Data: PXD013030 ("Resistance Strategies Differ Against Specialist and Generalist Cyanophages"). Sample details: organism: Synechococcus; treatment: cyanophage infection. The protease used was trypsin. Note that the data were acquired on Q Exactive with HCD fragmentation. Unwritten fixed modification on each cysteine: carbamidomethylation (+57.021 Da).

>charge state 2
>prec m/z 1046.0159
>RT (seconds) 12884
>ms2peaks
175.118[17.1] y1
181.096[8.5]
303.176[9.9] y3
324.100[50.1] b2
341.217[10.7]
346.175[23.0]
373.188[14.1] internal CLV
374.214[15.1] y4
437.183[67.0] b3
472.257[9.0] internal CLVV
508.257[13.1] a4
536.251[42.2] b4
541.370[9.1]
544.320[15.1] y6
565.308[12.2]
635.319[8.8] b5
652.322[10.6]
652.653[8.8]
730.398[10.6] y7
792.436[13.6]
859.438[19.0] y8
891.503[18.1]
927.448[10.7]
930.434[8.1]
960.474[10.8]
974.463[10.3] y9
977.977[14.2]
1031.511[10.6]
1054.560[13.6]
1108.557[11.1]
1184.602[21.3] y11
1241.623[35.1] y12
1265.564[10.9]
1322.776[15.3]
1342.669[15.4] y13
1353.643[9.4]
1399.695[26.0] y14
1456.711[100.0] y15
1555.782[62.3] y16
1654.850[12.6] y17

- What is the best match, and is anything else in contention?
  YCLVVGGTGPLDEWGIAGAR [secure]

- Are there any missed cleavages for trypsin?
  The peptide contains none.

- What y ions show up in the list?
  y1, y3, y4, y6, y7, y8, y9, y11, y12, y13, y14, y15, y16 and y17.

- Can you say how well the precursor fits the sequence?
  The theoretical value, m/z 1046.0200, yields a relative error of -3.9 ppm.